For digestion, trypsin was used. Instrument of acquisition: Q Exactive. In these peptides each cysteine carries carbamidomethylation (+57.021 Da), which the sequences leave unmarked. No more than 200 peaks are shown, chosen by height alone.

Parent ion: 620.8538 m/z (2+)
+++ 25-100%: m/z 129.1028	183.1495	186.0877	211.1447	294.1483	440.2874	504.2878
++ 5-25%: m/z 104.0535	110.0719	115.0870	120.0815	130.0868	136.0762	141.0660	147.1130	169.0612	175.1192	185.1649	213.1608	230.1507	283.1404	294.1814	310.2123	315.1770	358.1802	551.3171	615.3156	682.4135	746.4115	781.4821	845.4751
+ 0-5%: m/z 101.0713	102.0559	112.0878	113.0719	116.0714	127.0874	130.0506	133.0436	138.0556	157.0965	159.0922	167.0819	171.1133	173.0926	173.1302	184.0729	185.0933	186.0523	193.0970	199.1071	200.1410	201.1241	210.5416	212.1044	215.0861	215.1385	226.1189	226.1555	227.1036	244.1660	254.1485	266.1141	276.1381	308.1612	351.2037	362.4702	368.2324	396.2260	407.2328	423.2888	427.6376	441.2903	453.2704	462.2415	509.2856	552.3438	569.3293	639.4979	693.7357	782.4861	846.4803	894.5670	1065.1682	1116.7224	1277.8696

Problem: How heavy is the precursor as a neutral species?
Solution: The calculation (m/z − 1.00728) × 2 returns 1239.693 Da.

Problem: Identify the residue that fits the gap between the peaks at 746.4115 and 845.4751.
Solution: A gap of 99.0636 fits valine (V), residue mass 99.0684.

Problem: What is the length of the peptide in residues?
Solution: Residue count: 11.

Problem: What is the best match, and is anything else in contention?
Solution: ANPIVLEPIM[Oxidation]K (prob. 0.99)

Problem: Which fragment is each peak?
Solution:
147.1130  y1
294.1483  y2
407.2328  y3
504.2878  y4
746.4115  y6
845.4751  y7
186.0877  b2
283.1404  b3
396.2260  b4
129.1028  y1-H2O
130.0868  y1-NH3
230.1507  y2-CH4SO
276.1381  y2-H2O
440.2874  y4-CH4SO
569.3293  y5-CH4SO
615.3156  y5-H2O
308.1612  y5-H2O++
682.4135  y6-CH4SO
781.4821  y7-CH4SO
894.5670  y8-CH4SO
169.0612  b2-NH3
266.1141  b3-NH3
368.2324  a4
310.2123  internal PIV
358.1802  internal PIM[Oxidation]
453.2704  internal LEPI
552.3438  internal PIVLE
102.0559  imm(E)
104.0535  imm(M)
441.2903  y4-CH4SO isotope
782.4861  y7-CH4SO isotope
846.4803  y7 isotope

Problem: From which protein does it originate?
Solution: Elongation factor G (fusA, A0A0B7GY56, Treponema phagedenis), residues 592 to 602 (not unique: other genes encoding it, 1).

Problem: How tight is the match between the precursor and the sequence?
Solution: Calculated m/z 620.8521 implies an error of +2.7 ppm.

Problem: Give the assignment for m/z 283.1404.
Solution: Ion: b3. m/z: 283.1404. Corresponds to the first 3 residues (ANP), charge 1+.